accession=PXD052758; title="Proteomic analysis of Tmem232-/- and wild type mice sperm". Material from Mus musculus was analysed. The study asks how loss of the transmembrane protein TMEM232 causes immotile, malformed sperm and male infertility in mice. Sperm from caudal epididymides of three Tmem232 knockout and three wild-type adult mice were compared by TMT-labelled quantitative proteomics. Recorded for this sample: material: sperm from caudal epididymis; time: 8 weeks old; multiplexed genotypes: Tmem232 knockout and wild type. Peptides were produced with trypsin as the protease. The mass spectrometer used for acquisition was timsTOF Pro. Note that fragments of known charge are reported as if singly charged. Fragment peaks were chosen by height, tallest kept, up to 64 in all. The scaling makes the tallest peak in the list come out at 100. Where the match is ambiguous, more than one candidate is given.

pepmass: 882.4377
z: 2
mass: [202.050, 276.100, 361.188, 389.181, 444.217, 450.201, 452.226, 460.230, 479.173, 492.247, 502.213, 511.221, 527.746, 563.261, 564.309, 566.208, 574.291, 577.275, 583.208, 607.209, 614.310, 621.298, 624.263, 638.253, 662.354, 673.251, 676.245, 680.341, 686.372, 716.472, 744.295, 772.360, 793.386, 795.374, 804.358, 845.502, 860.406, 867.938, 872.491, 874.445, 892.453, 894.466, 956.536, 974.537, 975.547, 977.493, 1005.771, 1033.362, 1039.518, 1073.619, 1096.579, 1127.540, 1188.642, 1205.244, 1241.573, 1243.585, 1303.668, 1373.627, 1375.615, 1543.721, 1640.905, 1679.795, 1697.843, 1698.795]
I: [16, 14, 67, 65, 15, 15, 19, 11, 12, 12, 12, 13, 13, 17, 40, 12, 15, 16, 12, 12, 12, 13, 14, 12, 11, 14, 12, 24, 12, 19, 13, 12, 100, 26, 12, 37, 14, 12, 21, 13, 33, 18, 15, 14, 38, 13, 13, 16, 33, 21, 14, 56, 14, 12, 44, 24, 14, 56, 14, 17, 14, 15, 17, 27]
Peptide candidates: {"LESMN(deam)DVEELTTLLR": 0.90}
Elemental formula: C74H126N18O29S; Cleavages seen: 6 of 14; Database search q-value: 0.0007; Organism: Mus musculus; Measured neutral mass: 1762.861 Da
Matched peaks:
845.502  y7
1073.619  y9
716.472  y6
956.536  y8-H2O
1188.642  y10
974.537  y8
1303.668  y11
673.251  b6-H2O